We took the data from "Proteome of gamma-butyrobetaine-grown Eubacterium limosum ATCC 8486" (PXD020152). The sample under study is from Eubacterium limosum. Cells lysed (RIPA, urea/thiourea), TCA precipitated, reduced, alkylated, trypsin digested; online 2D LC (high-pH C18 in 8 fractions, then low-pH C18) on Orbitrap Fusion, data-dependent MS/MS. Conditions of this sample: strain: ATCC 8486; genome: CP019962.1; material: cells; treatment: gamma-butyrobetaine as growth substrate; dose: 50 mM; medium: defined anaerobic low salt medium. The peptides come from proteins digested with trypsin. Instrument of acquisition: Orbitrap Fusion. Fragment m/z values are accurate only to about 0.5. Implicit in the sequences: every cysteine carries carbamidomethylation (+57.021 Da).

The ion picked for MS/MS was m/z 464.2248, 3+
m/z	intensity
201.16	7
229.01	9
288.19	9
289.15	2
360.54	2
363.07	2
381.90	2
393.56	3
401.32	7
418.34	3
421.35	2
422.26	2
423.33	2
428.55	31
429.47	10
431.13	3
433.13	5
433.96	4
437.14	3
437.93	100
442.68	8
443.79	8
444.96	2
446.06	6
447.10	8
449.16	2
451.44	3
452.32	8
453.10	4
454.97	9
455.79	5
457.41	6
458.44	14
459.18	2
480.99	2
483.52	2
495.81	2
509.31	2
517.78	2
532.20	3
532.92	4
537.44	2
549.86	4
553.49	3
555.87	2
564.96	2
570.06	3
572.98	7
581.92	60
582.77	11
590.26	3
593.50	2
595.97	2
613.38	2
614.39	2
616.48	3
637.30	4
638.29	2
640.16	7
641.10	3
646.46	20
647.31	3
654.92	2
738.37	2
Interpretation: VEVM[+15.9949]DYEAYKK - very high
PTMs: oxidation on M4
Chemical formula: C62H95N13O21S
Theoretical neutral mass: 1389.6486 Da
Precursor mass error: +2.8 ppm
Matched intensity: 49%
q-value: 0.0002
Assignments: y3 (437.93), y4 (509.31), y6++ (401.32), y8++ (532.20), y9++ (581.92), y10++ (646.46), b2 (229.01), b5 (590.26), a2 (201.16), parent-H2O+++ (458.44)